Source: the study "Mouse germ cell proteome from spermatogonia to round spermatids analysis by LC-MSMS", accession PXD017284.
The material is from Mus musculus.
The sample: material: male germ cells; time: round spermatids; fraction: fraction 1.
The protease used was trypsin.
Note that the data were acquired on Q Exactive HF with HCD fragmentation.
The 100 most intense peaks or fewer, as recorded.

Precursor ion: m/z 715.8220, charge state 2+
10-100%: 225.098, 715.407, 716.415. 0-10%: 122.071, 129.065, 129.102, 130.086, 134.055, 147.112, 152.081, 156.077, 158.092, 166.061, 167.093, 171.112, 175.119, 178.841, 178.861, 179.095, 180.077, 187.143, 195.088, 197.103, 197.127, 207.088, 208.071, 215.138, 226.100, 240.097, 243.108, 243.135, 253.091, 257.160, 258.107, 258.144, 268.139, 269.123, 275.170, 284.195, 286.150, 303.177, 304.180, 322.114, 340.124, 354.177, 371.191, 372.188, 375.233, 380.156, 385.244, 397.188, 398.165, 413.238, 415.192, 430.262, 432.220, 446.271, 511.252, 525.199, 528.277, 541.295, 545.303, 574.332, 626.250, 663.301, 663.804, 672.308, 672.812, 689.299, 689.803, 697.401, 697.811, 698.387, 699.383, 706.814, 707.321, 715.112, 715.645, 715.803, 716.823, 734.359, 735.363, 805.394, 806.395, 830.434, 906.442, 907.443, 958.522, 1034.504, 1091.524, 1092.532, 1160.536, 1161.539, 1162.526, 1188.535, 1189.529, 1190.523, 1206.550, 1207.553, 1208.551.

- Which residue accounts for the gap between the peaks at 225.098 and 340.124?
  Subtraction gives 115.026, which matches the residue mass of asparagine (N) with deamidation (115.027).

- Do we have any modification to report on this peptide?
  Yes, this peptide carries deamidation on N3 and carbamidomethylation on C8.

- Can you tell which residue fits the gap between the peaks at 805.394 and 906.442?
  The separation is 101.048, consistent with threonine (T) at residue mass 101.048.

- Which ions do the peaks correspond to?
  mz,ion
175.119,y1
375.233,y3
446.271,y4
574.332,y6
734.359,y7
805.394,y8
906.442,y9
1034.504,y10
1091.524,y11
1206.550,y12
672.308,y13^2
225.098,b2
340.124,b3
525.199,b5
626.250,b6
158.092,y1-NH3
257.160,y2-NH3
1188.535,y12-H2O
1189.529,y12-NH3
663.301,y13-H2O^2
207.088,b2-H2O
322.114,b3-H2O
197.103,a2
706.814,p-H2O^2
129.065,int(GA)
253.091,int(HN[Deamidated])
226.100,b2 M+1
663.804,y13-H2O^2 M+1
672.812,y13^2 M+1
707.321,p-H2O^2 M+1
735.363,y7 M+1
806.395,y8 M+1
907.443,y9 M+1
1092.532,y11 M+1
1190.523,y12-NH3 M+1
1207.553,y12 M+1
1208.551,y12 M+2

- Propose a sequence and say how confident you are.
  SHN[Deamidated]GQTAC[Carbamidomethyl]GAATVR (99%)